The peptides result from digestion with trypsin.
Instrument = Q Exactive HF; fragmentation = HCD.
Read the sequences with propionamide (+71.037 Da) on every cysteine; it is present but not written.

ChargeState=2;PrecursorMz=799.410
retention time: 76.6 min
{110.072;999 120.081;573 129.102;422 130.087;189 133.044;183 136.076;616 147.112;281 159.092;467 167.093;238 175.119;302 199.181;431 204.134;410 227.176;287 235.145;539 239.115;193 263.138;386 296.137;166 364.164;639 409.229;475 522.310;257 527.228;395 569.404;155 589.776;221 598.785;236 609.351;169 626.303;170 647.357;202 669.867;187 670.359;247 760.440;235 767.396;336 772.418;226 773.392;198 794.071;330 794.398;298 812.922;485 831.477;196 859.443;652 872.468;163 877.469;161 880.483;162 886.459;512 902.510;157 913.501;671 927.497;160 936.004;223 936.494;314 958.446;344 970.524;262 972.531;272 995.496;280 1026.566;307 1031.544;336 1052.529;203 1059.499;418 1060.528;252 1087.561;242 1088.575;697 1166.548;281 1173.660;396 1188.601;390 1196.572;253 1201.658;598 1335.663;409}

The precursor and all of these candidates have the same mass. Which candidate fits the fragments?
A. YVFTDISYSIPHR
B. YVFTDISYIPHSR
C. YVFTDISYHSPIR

Answer: A
Looking at matched b and y ions, we get 11 for A, 9 for B and 9 for C.

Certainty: confident, 99%
Fragment ions: imm H 110.072; imm F 120.081; imm Y 136.076; y1 175.119; a2 235.145; b2 263.138; y3 409.229; y4 522.310; y5 609.351; y6 772.418; y7 859.443; y8 972.531; y9 1087.561; y10 1188.601; y11 1335.663